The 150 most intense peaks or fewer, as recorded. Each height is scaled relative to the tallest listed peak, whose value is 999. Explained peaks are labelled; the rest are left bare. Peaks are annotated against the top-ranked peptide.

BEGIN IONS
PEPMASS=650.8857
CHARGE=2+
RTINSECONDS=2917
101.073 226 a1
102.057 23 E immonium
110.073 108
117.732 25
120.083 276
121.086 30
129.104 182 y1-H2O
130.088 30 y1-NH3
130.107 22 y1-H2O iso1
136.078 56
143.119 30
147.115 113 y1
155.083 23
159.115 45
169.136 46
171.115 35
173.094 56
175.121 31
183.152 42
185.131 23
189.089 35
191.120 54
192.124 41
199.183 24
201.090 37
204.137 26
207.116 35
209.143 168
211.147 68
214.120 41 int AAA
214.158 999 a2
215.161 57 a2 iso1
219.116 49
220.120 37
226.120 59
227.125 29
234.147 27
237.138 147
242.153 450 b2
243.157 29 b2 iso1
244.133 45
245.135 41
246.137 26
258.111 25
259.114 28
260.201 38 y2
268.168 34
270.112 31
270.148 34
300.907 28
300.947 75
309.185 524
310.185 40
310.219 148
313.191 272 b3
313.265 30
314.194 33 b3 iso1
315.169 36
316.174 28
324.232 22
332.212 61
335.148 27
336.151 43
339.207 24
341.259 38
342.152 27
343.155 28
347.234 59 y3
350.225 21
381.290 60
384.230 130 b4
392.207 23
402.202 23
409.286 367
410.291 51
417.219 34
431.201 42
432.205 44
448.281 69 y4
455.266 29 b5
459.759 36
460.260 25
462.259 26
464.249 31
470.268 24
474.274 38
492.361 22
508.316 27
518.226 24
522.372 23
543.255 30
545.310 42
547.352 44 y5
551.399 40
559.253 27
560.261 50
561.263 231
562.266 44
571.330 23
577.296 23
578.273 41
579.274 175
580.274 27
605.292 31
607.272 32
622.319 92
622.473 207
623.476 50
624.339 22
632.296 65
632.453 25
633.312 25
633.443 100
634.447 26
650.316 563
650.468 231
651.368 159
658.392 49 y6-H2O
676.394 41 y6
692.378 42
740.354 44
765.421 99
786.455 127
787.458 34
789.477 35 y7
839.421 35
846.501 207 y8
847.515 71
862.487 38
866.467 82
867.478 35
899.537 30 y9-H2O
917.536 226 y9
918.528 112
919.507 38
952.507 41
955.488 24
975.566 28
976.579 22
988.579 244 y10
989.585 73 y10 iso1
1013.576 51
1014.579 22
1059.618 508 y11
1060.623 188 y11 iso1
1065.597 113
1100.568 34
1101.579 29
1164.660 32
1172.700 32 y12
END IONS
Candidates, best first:
1. [+57.0215]-ALAAAGLEVTSIK - 85%
2. something unlisted - 15%
Chemical formula: C57H101N15O19
Theoretical neutral mass: 1299.7398 Da
Share of listed intensity explained: 37%
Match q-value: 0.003
From protein: Small ribosomal subunit protein uS11 (rpsK, A0AB35G0P9)
Protein positions: 98-110

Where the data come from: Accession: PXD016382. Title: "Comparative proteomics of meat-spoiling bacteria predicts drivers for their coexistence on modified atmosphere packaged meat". Sample conditions: material: bacterial cells; medium: meat simulation medium; time: exponential growth phase. Peptides were generated by digestion with trypsin. Fragment spectra were generated by HCD and measured on Q Exactive HF-X.